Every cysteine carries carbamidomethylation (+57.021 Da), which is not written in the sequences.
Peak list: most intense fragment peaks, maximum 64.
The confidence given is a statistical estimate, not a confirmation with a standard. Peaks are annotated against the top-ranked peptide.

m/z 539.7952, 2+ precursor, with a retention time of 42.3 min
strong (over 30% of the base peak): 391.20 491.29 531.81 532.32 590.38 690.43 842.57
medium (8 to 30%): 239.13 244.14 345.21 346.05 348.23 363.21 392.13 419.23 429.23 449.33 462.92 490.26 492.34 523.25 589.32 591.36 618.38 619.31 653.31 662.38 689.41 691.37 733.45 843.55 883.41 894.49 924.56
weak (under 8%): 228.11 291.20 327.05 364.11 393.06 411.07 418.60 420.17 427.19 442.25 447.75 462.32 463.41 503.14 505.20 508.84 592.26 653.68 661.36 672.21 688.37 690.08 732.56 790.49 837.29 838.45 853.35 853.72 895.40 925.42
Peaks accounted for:
ion	m/z
y3	291.20
y4	348.23
y5	419.23
y8	688.37
b3	228.11
b4	391.20
a4	363.21
a5	462.32
b5 or y6	490.26
y7 or b6	589.32
Candidate: GVAYVVAAGGSK
Estimated confidence: 90%
Alternative assignments: n/a
Calculated monoisotopic mass: 1077.5819 Da
Precursor mass error: -5.6 ppm
Explained intensity: 16%
Bonds covered: 5 of 11
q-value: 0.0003
Protein: MGS-like domain-containing protein (AB1Y20_021362, A0AB34JLV3)
Residues: 560-571
Protein's organism: Prymnesium parvum
Order taken from the database: G1-A3, V5-A7, G10-K12

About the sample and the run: Sample from Prymnesium parvum. Sample details: strain: 12B1; material: lyophilized cell pellet; extract: tryptic peptides (urea/SDS lysate). For digestion, trypsin was used. Instrument used: Orbitrap Fusion. Fragmentation used: CID. The fragment scans are low resolution (about ±0.5 m/z).